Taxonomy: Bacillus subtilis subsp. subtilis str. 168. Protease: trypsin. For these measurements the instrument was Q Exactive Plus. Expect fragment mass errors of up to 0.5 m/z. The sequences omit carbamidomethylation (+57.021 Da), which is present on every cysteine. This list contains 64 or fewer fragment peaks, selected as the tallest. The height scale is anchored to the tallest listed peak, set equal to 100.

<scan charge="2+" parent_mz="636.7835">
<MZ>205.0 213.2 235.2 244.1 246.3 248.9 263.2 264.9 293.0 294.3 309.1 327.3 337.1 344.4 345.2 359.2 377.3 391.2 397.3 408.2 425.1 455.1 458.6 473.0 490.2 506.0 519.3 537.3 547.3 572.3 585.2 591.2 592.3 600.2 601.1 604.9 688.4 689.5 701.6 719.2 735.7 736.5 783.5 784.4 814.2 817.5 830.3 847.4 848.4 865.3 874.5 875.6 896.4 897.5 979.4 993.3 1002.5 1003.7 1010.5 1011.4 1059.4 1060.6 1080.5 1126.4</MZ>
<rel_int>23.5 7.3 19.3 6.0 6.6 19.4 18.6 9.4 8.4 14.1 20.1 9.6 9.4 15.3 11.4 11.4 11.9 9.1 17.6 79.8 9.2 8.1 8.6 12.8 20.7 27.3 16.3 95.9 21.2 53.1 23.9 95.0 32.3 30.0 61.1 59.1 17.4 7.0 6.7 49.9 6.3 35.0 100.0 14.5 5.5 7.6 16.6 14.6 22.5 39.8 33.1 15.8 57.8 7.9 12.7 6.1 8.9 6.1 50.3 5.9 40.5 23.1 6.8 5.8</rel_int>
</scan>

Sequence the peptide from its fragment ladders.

Neutral precursor mass: 1271.552 Da, from m/z 636.7835 at charge 2+.

y series, reading in from the C-terminus, initial value water plus a proton (19.018):
y2 294.3: +275.3 = a mass that would fit C(+57.02) + D, or F + K/Q, or K/Q + M(+15.99)
y3 408.2: +113.9 = N
y4 537.3: +129.1 = E
y6 783.5: +246.2 = a mass that would fit D + M, or F + V, or M(+15.99) + V
y7 896.4: +112.9 = L/I
y8 1010.5: +114.1 = N
Taking the last y ion from MH+ leaves 262.1 = a mass that would fit D + F, or D + M(+15.99), or M + M, or V + Y

The b-ion series, read from the N-terminus, with a start of 1.007 (one proton):
b2 263.2: +262.2 = a mass that would fit D + F, or D + M(+15.99), or M + M, or V + Y
b3 377.3: +114.1 = N
b4 490.2: +112.9 = L/I
b(n) 865.3: +375.1 = a gap of unknown composition
b(n) 979.4: +114.1 = N
b(n) 1126.4: +147.0 = a mass that would fit F, or M(+15.99)
Gap from the last b ion to MH+ - H2O: 128.1 = K/Q

Together the steps give [262.2]NL[246.2]EN[147.0](K/Q), with each open stretch written as its mass. Mass does not tell L from I, so L stands for either.

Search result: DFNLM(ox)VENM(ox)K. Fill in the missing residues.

DF accounts for the 262.2 gap (calc. 262.095).
M(ox)V accounts for the 246.2 gap (calc. 246.104).
M(ox) accounts for the 147.0 gap (calc. 147.035).
Peptide mass: 1271.553 Da (calculated).

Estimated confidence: 99%
Peak labels: 235.2 a_2+ | 263.2 b_2+ | 294.3 y_2+ | 359.2 b_3-H2O+ | 377.3 b_3+ | 391.2 y_3-NH3+ | 408.2 y_3+ | 490.2 b_4+ | 519.3 y_4-H2O+ | 537.3 y_4+ | 783.5 y_6+ | 784.4 y_6+ isotope | 847.4 b_7-H2O+ | 848.4 b_7-NH3+ | 865.3 b_7+ | 896.4 y_7+ | 897.5 y_7+ isotope | 979.4 b_8+ | 1010.5 y_8+ | 1011.4 y_8+ isotope | 1126.4 b_9+